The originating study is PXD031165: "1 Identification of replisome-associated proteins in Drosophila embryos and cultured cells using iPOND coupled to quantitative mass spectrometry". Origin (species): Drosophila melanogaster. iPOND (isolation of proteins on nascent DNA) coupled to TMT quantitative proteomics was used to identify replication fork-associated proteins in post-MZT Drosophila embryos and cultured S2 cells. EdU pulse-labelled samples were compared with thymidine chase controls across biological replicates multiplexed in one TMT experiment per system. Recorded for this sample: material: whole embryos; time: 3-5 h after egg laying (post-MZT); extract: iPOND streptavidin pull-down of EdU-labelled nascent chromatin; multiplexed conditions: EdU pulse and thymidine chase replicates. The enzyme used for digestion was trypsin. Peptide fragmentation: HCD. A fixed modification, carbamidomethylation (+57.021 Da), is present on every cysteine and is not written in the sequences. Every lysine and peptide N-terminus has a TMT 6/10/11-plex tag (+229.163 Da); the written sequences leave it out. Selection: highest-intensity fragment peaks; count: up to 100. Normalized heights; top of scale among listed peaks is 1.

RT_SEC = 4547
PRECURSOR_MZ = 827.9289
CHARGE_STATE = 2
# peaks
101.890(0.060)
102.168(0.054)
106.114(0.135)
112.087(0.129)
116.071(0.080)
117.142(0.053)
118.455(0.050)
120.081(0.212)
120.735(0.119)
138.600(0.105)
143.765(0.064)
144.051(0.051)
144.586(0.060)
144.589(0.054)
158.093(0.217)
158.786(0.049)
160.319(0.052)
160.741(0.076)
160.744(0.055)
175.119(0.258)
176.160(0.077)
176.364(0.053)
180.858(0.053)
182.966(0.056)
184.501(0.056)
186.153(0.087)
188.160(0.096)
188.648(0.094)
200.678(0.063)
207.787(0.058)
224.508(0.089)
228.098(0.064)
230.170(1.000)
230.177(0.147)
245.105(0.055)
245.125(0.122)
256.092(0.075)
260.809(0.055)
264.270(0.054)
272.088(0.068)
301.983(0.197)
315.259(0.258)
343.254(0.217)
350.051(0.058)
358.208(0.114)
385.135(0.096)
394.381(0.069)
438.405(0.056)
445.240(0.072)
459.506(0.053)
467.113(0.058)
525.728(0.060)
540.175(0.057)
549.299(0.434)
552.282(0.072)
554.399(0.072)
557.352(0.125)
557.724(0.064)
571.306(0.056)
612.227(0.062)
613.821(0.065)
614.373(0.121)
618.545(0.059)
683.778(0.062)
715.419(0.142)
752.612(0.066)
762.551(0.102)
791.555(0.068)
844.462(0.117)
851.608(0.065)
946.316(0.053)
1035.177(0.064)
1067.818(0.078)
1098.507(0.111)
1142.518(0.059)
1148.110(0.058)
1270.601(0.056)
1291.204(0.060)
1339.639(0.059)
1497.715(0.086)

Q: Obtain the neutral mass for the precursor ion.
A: The expression (m/z − 1.00728) × 2 evaluates to 1653.843 Da.

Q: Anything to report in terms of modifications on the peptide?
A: None.

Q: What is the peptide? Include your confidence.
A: LVDGTEFDSSLSR [0.99]

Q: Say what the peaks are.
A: y1 (175.119), y5 (549.299), y10 (1098.507), b1 (343.254), b3 (557.352), b4 (614.373), b5 (715.419), b6 (844.462), y1-NH3 (158.093), y2-NH3 (245.125), y3-NH3 (358.208), y4-NH3 (445.240), a1 (315.259), imm(R-NH3) (112.087), imm(F) (120.081), whole tag (230.170)

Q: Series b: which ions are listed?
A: b1, b3, b4, b5 and b6.

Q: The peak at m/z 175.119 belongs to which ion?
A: Peak m/z 175.119 -> y1: the last residue (R), charge 1+.

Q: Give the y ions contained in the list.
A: y1, y5 and y10.